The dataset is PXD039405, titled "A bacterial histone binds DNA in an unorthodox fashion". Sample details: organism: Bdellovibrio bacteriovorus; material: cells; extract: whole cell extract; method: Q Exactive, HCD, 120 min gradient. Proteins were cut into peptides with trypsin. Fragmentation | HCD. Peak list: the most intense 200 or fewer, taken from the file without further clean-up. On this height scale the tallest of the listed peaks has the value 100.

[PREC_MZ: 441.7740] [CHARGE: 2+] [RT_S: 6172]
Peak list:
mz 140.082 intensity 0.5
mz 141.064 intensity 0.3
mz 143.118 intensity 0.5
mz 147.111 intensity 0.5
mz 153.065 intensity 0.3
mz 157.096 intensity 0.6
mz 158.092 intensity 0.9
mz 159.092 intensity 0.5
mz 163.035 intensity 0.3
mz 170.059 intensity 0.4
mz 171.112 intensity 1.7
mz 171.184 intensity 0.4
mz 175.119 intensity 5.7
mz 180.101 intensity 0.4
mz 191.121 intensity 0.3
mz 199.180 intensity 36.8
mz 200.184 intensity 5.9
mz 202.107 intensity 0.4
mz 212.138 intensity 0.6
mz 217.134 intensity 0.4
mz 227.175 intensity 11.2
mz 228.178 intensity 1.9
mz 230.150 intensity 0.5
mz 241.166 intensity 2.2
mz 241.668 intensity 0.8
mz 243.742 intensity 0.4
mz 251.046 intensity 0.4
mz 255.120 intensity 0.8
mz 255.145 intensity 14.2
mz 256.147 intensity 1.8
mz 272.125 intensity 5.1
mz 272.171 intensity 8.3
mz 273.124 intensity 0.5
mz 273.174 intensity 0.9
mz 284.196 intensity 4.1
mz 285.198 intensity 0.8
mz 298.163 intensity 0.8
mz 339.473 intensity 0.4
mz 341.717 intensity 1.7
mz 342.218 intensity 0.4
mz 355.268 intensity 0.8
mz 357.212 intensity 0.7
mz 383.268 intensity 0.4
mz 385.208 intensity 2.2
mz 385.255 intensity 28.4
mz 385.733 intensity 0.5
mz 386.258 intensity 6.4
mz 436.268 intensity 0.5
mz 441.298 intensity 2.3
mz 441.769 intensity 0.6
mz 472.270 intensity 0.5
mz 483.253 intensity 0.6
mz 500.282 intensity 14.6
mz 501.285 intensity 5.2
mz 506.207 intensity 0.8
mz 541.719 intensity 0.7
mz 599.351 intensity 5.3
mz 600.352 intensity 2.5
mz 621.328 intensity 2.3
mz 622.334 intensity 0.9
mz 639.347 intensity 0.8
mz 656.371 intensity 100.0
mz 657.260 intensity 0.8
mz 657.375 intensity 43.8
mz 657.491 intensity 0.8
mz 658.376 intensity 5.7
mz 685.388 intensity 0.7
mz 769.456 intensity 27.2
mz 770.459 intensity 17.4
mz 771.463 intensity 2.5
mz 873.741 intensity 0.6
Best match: ILGVDLPR
Match probability: 0.70
Other contenders: LLGVDLPR, probability 0.25
I/L variants: identical fragment masses.
Neutral mass: 881.533 Da
Peak assignments for the first candidate:
y1	175.12
y2	272.17
y3	385.26
y4	500.28
y5	599.35
y6	656.37
y7	769.46
b2	227.18
b3	284.20
b4	383.27
y1-NH3	158.09
y2-NH3	255.15
y4-NH3	483.25
y6-NH3	639.35
a2	199.18
a4	355.27
prec++	441.77
internal-LG-CO	143.12
internal-GV	157.10
internal-LG	171.11
internal-GVD	272.13
internal-LGVD	385.21
a2 M+1	200.18
b2 M+1	228.18
y2-NH3 M+1	256.15
y2 M+1	273.17
b3 M+1	285.20
y3 M+1	386.26
y4 M+1	501.29
y5 M+1	600.35
y6 M+1	657.38
y6 M+2	658.38
y7 M+1	770.46
y7 M+2	771.46